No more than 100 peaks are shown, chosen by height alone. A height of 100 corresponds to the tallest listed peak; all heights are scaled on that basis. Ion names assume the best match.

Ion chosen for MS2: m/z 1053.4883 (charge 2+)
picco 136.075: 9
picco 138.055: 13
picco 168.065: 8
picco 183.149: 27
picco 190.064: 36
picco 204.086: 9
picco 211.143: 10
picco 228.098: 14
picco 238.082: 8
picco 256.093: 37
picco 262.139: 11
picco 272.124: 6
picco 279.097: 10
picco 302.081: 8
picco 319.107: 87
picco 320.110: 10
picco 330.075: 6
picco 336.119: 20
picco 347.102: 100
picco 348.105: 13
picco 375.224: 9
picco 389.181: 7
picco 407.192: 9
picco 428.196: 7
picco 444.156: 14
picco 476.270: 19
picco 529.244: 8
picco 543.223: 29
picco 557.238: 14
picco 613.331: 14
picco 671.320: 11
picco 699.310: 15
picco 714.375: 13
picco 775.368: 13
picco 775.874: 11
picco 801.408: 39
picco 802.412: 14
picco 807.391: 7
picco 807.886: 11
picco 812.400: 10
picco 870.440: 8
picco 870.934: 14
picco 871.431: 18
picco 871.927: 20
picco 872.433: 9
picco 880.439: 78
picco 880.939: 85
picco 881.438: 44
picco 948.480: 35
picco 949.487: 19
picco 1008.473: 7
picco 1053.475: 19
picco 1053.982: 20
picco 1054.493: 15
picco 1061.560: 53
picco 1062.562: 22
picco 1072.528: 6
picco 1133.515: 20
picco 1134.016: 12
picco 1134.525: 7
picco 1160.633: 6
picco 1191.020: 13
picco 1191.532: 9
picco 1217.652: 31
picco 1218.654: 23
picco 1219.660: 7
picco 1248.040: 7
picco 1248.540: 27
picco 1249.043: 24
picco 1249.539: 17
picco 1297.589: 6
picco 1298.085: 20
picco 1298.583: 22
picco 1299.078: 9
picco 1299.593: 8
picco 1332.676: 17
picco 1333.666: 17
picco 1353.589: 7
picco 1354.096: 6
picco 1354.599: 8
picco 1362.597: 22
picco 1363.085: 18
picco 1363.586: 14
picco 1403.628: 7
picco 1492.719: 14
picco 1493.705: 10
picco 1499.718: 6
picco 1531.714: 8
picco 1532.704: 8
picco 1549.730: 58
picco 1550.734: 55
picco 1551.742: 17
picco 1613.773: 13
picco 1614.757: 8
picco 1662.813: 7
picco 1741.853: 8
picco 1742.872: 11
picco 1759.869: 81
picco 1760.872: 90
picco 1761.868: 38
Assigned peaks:
ion	m/z
internal PI-CO	183.149
a1	190.064
internal PI	211.143
y2	262.139
internal DGV	272.124
a2	319.107
a2 M+1	320.110
b2	347.102
b2 M+1	348.105
y3	375.224
internal PIGC(cam)	428.196
b3	444.156
y4	476.270
a4	529.244
internal PIGC(cam)D	543.223
b4	557.238
y5	613.331
y6	714.375
y14^2+	775.368
y14^2+ M+1	775.874
y7	801.408
y7 M+1	802.412
y16-H2O^2+	871.431
y16-H2O^2+ M+1	871.927
y16-H2O^2+ M+2	872.433
y16^2+	880.439
y16^2+ M+1	880.939
y16^2+ M+2	881.438
y8	948.480
y8 M+1	949.487
y9	1061.560
y9 M+1	1062.562
y10	1160.633
y11	1217.652
y11 M+1	1218.654
y11 M+2	1219.660
y12	1332.676
y13	1492.719
y14-H2O	1531.714
y14	1549.730
y14 M+1	1550.734
y14 M+2	1551.742
y15	1662.813
y16-H2O	1741.853
y16	1759.869
y16 M+1	1760.872
y16 M+2	1761.868
Assignment: (cam)-C(cam)EPIGC(cam)DGVLFSTHTLDK
How sure: 75%
Observed mass: 2104.962 Da

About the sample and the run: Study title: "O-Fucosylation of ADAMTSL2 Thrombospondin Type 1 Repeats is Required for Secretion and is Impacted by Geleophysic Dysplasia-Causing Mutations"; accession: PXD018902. The analysed material came from Mus musculus. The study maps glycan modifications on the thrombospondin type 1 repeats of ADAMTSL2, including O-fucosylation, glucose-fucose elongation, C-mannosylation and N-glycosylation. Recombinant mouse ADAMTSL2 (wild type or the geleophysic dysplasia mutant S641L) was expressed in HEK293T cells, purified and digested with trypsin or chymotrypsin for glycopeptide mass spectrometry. Conditions of this sample: strain: HEK293T (expression host); material: purified recombinant ADAMTSL2-Myc-6xHis protein. Digest: trypsin. Setup: Q Exactive, HCD.